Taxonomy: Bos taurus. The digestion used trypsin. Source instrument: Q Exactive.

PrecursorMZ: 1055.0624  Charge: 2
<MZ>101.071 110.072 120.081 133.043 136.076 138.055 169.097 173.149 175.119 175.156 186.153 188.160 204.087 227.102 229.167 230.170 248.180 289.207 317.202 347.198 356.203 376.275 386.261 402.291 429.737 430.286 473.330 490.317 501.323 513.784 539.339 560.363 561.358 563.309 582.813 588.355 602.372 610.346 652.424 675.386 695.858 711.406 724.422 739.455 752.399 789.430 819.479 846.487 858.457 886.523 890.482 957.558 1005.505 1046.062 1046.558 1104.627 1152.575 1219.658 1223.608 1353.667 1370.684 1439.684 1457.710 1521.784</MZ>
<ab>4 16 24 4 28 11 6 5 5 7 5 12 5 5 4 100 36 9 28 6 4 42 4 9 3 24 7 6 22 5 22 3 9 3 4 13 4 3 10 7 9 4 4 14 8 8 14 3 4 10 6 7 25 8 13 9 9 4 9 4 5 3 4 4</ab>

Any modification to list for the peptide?
Yes, the peptide carries a TMT 6/10/11-plex tag on the N-terminus and a TMT 6/10/11-plex tag on K15.

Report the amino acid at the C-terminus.
It is lysine (K).

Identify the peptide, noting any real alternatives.
- (tmt)-SLASSNTDFAFSLYK(tmt) (prob. 99%)

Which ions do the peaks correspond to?
immonium F at 120.081, immonium Y at 136.076, tag ion at 230.170, a1 at 289.207, b1 at 317.202, y1 at 376.275, a2 at 402.291, b2 at 430.286, a3 at 473.330, b3 at 501.323, y2 at 539.339, a4 at 560.363, b4 at 588.355, y3 at 652.424, b5 at 675.386, y4 at 739.455, b6 at 789.430, y5 at 886.523, b7 at 890.482, y6 at 957.558, b8 at 1005.505, p-H2O 2+ at 1046.062, p-NH3 2+ at 1046.558, y7 at 1104.627, b9 at 1152.575, y8 at 1219.658, b10 at 1223.608, b11 at 1370.684, b12 at 1457.710, y11 at 1521.784

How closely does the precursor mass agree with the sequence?
Since the calculated m/z is 1055.0671, the error works out to -4.4 ppm.

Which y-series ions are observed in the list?
y1, y2, y3, y4, y5, y6, y7, y8 and y11.

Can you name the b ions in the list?
b1, b2, b3, b4, b5, b6, b7, b8, b9, b10, b11 and b12.